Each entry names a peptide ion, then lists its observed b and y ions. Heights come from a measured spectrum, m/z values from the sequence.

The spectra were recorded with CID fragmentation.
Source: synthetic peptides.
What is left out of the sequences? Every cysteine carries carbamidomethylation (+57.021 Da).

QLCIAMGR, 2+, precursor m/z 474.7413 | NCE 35
m=175.119 h=3 = y1
m=232.140 h=43 = y2
m=242.150 h=28 = b2
m=274.155 h=2 = y5 2+
m=354.170 h=18 = y6 2+
m=363.181 h=39 = y3
m=402.181 h=4 = b3
m=410.712 h=3 = y7 2+
m=434.218 h=100 = y4
m=515.265 h=4 = b4
m=547.302 h=22 = y5
m=586.302 h=3 = b5
m=707.333 h=28 = y6
m=717.342 h=2 = b6
m=774.364 h=2 = b7
m=820.417 h=4 = y7

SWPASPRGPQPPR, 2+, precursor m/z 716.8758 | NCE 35
m=272.172 h=6 = y2
m=274.119 h=17 = b2
m=326.182 h=5 = y6 2+
m=369.224 h=35 = y3
m=371.171 h=6 = b3
m=404.233 h=1 = y7 2+
m=420.212 h=3 = b8 2+
m=442.208 h=9 = b4
m=452.759 h=26 = y8 2+
m=496.275 h=13 = y9 2+
m=497.283 h=7 = y4
m=529.241 h=11 = b5
m=580.320 h=100 = y11 2+
m=581.294 h=12 = b11 2+
m=594.336 h=31 = y5
m=626.293 h=5 = b6
m=651.357 h=80 = y6
m=673.360 h=38 = y12 2+
m=782.394 h=21 = b7
m=807.458 h=8 = y7
m=839.416 h=13 = b8
m=904.511 h=11 = y8
m=936.469 h=2 = b9
m=991.543 h=4 = y9
m=1064.527 h=55 = b10
m=1159.633 h=13 = y11
m=1161.580 h=3 = b11
m=1258.633 h=12 = b12

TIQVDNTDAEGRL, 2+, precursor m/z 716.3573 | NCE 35
m=215.139 h=3 = b2
m=288.203 h=2 = y2
m=343.198 h=20 = b3
m=345.224 h=15 = y3
m=438.215 h=1 = y8 2+
m=442.266 h=10 = b4
m=474.267 h=13 = y4
m=495.728 h=1 = y9 2+
m=545.262 h=11 = y10 2+
m=545.304 h=11 = y5
m=557.293 h=8 = b5
m=609.291 h=100 = y11 2+
m=650.810 h=40 = b12 2+
m=660.331 h=12 = y6
m=665.833 h=2 = y12 2+
m=671.336 h=3 = b6
m=761.379 h=11 = y7
m=772.384 h=3 = b7
m=875.422 h=15 = y8
m=887.411 h=5 = b8
m=958.448 h=6 = b9
m=990.449 h=41 = y9
m=1087.490 h=10 = b10
m=1089.517 h=35 = y10
m=1144.512 h=2 = b11
m=1217.576 h=17 = y11
m=1300.613 h=1 = b12
m=1330.660 h=1 = y12

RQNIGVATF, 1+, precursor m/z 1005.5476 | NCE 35
m=285.167 h=7 = b2
m=338.171 h=8 = y3
m=399.210 h=23 = b3
m=437.239 h=1 = y4
m=494.261 h=9 = y5
m=512.294 h=18 = b4
m=569.315 h=14 = b5
m=607.345 h=6 = y6
m=668.384 h=21 = b6
m=739.421 h=56 = b7
m=840.469 h=100 = b8
m=849.446 h=17 = y8

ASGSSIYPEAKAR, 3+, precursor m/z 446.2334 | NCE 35
m=159.076 h=7 = b2
m=175.119 h=1 = y1
m=216.098 h=1 = b3
m=223.148 h=2 = y4 2+
m=246.156 h=1 = y2
m=303.130 h=3 = b4
m=336.195 h=6 = y6 2+
m=374.251 h=1 = y3
m=390.162 h=2 = b5
m=417.727 h=9 = y7 2+
m=445.288 h=1 = y4
m=474.269 h=12 = y8 2+
m=503.246 h=2 = b6
m=517.785 h=22 = y9 2+
m=546.272 h=1 = b11 2+
m=561.301 h=11 = y10 2+
m=574.331 h=1 = y5
m=581.791 h=2 = b12 2+
m=589.812 h=100 = y11 2+
m=633.328 h=16 = y12 2+
m=666.309 h=1 = b7
m=671.383 h=2 = y6
m=763.362 h=1 = b8
m=834.447 h=1 = y7
m=892.405 h=1 = b9
m=947.531 h=1 = y8
m=963.442 h=1 = b10
m=1034.563 h=1 = y9

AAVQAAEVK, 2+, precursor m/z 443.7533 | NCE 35
m=143.081 h=6 = b2
m=147.113 h=6 = y1
m=242.150 h=18 = b3
m=246.181 h=19 = y2
m=259.153 h=1 = y5 2+
m=323.182 h=3 = y6 2+
m=370.208 h=11 = b4
m=372.716 h=100 = y7 2+
m=375.224 h=14 = y3
m=408.235 h=5 = y8 2+
m=446.261 h=1 = y4
m=512.283 h=9 = b6
m=517.298 h=41 = y5
m=641.325 h=12 = b7
m=645.357 h=50 = y6
m=740.394 h=11 = b8
m=744.425 h=23 = y7
m=815.462 h=1 = y8

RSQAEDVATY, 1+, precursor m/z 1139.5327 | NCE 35
m=354.166 h=1 = y3
m=372.199 h=1 = b3
m=443.236 h=1 = b4
m=453.234 h=1 = y4
m=568.261 h=1 = y5
m=572.279 h=14 = b5
m=687.306 h=100 = b6
m=697.304 h=1 = y6
m=768.341 h=1 = y7
m=786.374 h=5 = b7
m=857.411 h=3 = b8
m=896.400 h=1 = y8
m=958.459 h=8 = b9
m=983.432 h=1 = y9

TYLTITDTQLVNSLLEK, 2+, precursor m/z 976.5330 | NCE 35
m=276.155 h=1 = y2
m=378.202 h=6 = b3
m=389.239 h=16 = y3
m=458.279 h=1 = y8 2+
m=479.250 h=7 = b4
m=502.324 h=13 = y4
m=522.308 h=1 = y9 2+
m=589.356 h=22 = y5
m=592.334 h=12 = b5
m=630.346 h=1 = y11 2+
m=680.870 h=2 = y12 2+
m=693.382 h=6 = b6
m=703.398 h=85 = y6
m=737.412 h=1 = y13 2+
m=787.935 h=10 = y14 2+
m=802.467 h=43 = y7
m=808.409 h=13 = b7
m=844.477 h=13 = y15 2+
m=909.456 h=11 = b8
m=915.551 h=35 = y8
m=926.009 h=4 = y16 2+
m=1037.515 h=12 = b9
m=1043.609 h=25 = y9
m=1144.657 h=27 = y10
m=1150.599 h=20 = b10
m=1249.667 h=30 = b11
m=1259.684 h=34 = y11
m=1360.732 h=100 = y12
m=1363.710 h=10 = b12
m=1450.742 h=9 = b13
m=1473.816 h=15 = y13
m=1563.826 h=6 = b14
m=1574.864 h=14 = y14
m=1676.911 h=4 = b15
m=1687.948 h=2 = y15
m=1805.953 h=8 = b16

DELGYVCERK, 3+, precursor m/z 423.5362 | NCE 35
m=147.113 h=11 = y1
m=152.111 h=1 = y2 2+
m=216.632 h=2 = y3 2+
m=245.077 h=31 = b2
m=296.647 h=3 = y4 2+
m=303.214 h=3 = y2
m=346.181 h=8 = y5 2+
m=358.161 h=8 = b3
m=415.182 h=34 = b4
m=427.713 h=2 = y6 2+
m=432.257 h=2 = y3
m=456.224 h=76 = y7 2+
m=512.766 h=100 = y8 2+
m=561.748 h=34 = b9 2+
m=577.287 h=5 = y9 2+
m=578.246 h=3 = b5
m=592.287 h=4 = y4
m=677.314 h=1 = b6
m=691.356 h=1 = y5
m=837.345 h=1 = b7
m=854.419 h=1 = y6
m=911.440 h=1 = y7
m=966.387 h=1 = b8

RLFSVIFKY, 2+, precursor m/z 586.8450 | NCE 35
m=182.081 h=2 = y1
m=270.192 h=1 = b2
m=302.184 h=1 = b5 2+
m=310.176 h=13 = y2
m=335.202 h=1 = y5 2+
m=358.726 h=1 = b6 2+
m=417.261 h=2 = b3
m=432.261 h=2 = b7 2+
m=452.252 h=1 = y7 2+
m=457.245 h=12 = y3
m=496.308 h=3 = b8 2+
m=504.293 h=2 = b4
m=508.794 h=1 = y8 2+
m=570.329 h=4 = y4
m=603.361 h=15 = b5
m=669.397 h=1 = y5
m=716.445 h=84 = b6
m=756.429 h=1 = y6
m=863.514 h=100 = b7
m=903.497 h=1 = y7
m=991.609 h=11 = b8
m=1016.582 h=1 = y8

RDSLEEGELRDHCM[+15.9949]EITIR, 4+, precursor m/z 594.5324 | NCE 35
m=175.119 h=2 = y1
m=180.087 h=1 = b3 2+
m=195.129 h=1 = y3 2+
m=251.671 h=1 = y4 2+
m=272.135 h=4 = b2
m=288.203 h=4 = y2
m=301.151 h=1 = b5 2+
m=316.192 h=1 = y5 2+
m=359.167 h=4 = b3
m=359.172 h=4 = y8 3+
m=365.672 h=1 = b6 2+
m=389.251 h=23 = y3
m=394.183 h=2 = b7 2+
m=397.515 h=1 = y9 3+
m=434.209 h=1 = b11 3+
m=458.704 h=1 = b8 2+
m=469.725 h=41 = y7 2+
m=472.251 h=18 = b4
m=479.895 h=8 = b12 3+
m=487.243 h=40 = y11 3+
m=502.335 h=25 = y4
m=515.246 h=1 = b9 2+
m=533.239 h=29 = b13 3+
m=538.255 h=11 = y8 2+
m=549.264 h=53 = y13 3+
m=582.251 h=22 = b14 3+
m=601.294 h=24 = b5
m=625.265 h=27 = b15 3+
m=631.377 h=29 = y5
m=650.810 h=17 = b11 2+
m=662.960 h=10 = b16 3+
m=673.819 h=8 = y10 2+
m=696.642 h=11 = b17 3+
m=701.998 h=8 = y17 3+
m=719.339 h=100 = b12 2+
m=730.337 h=36 = b6
m=730.361 h=36 = y11 2+
m=740.340 h=2 = y18 3+
m=778.413 h=16 = y6
m=787.358 h=6 = b7
m=794.882 h=6 = y12 2+
m=799.355 h=6 = b13 2+
m=823.393 h=22 = y13 2+
m=872.872 h=1 = b14 2+
m=887.914 h=11 = y14 2+
m=916.401 h=17 = b8
m=937.394 h=1 = b15 2+
m=938.443 h=5 = y7
m=952.435 h=3 = y15 2+
m=993.936 h=1 = b16 2+
m=1029.485 h=1 = b9
m=1044.460 h=1 = b17 2+
m=1052.494 h=1 = y17 2+
m=1075.502 h=1 = y8
m=1185.586 h=1 = b10
m=1190.529 h=1 = y9
m=1300.613 h=1 = b11

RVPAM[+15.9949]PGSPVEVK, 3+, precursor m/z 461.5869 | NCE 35
m=147.113 h=1 = y1
m=177.118 h=1 = b3 2+
m=188.116 h=1 = y3 2+
m=212.637 h=1 = b4 2+
m=237.650 h=1 = y4 2+
m=246.181 h=3 = y2
m=256.177 h=3 = b2
m=286.155 h=100 = b5 2+
m=286.176 h=100 = y5 2+
m=329.692 h=1 = y6 2+
m=334.681 h=1 = b6 2+
m=353.230 h=1 = b3
m=358.203 h=1 = y7 2+
m=363.192 h=10 = b7 2+
m=375.224 h=1 = y3
m=406.708 h=40 = b8 2+
m=406.729 h=40 = y8 2+
m=424.267 h=33 = b4
m=455.234 h=9 = b9 2+
m=474.292 h=1 = y4
m=480.247 h=1 = y9 2+
m=504.768 h=1 = b10 2+
m=515.766 h=1 = y10 2+
m=564.292 h=1 = y11 2+
m=569.290 h=3 = b11 2+
m=571.302 h=36 = b5
m=571.345 h=36 = y5
m=613.826 h=1 = y12 2+
m=618.824 h=2 = b12 2+
m=658.377 h=6 = y6
m=668.355 h=1 = b6
m=715.398 h=2 = y7
m=725.376 h=1 = b7
m=812.408 h=37 = b8
m=812.451 h=37 = y8